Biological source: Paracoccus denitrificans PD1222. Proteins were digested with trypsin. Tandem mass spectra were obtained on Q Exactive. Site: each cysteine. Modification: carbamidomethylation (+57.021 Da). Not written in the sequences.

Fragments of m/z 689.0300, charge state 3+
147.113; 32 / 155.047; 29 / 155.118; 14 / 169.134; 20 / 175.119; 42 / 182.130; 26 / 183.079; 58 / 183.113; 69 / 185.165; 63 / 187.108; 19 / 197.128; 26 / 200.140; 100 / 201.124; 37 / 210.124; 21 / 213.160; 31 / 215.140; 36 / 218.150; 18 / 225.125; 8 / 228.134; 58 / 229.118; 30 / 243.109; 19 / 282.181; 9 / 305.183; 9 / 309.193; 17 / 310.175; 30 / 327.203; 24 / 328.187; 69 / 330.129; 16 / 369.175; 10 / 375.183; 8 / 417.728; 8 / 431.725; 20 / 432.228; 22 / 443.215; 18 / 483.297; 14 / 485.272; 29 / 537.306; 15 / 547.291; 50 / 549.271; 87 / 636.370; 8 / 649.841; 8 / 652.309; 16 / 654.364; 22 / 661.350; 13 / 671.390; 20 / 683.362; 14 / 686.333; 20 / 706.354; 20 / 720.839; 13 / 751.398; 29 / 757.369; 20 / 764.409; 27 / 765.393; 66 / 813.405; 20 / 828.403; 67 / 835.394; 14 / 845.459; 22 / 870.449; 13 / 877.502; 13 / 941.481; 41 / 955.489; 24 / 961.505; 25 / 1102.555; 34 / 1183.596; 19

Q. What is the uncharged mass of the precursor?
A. First m/z − 1.00728, then × 3: 2064.068 Da.

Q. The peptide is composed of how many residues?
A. A total of 19 residues.

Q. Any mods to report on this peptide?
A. Yep: oxidation on M16.

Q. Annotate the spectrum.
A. 147.113 (y1); 305.183 (y3); 549.271 (y5); 686.333 (y6); 757.369 (y7); 828.403 (y8); 941.481 (y9); 1183.596 (y11); 706.354 (y13^2); 813.405 (y15^2); 228.134 (b2); 327.203 (b3); 187.108 (y2-NH3); 485.272 (y5-CH4SO); 764.409 (y8-CH4SO); 210.124 (b2-H2O); 309.193 (b3-H2O); 310.175 (b3-NH3); 537.306 (b5-H2O); 636.370 (b6-H2O); 751.398 (b7-H2O); 200.140 (a2); 683.362 (parent-NH3^3); 328.187 (VLD internal); 330.129 (DVD internal); 443.215 (LDVD internal)

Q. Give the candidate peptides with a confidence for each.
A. {"QVVLDVDLNQIAAHPM[+15.9949]TGK": "very strong, 99%"}

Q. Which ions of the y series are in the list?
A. y1, y3, y5, y6, y7, y8, y9, y11, y13 and y15.